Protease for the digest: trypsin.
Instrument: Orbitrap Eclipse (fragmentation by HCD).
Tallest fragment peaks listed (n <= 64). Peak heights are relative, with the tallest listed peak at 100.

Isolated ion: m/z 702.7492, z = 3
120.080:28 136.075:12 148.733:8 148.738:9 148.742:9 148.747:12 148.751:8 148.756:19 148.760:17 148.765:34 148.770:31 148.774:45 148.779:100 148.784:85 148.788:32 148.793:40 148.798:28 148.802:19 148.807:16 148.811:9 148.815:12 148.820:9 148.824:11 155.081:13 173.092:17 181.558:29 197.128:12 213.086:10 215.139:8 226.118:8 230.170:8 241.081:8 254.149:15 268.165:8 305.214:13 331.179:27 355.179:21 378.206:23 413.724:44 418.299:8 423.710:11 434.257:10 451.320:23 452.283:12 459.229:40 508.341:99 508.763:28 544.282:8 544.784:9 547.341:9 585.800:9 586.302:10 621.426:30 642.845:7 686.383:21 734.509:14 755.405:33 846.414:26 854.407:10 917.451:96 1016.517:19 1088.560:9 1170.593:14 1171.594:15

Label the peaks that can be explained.
y1 451.320 | y2 508.341 | y3 621.426 | y4 734.509 | b1 452.283 | b3 686.383 | b4 846.414 | b5 917.451 | b6 1016.517 | b8-H2O 1170.593 | imm. F 120.080 | whole tag 305.214 | b8-H2O 13C 1171.594

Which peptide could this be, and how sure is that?
1. (tmtpro)-FSFC(cam)AVATLALLGK(tmtpro) | high

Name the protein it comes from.
Geranylgeranyl transferase type-2 subunit beta (RABGGTB, P53611), residues 145 to 158.

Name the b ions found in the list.
b1, b3, b4, b5 and b6.

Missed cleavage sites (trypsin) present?
No.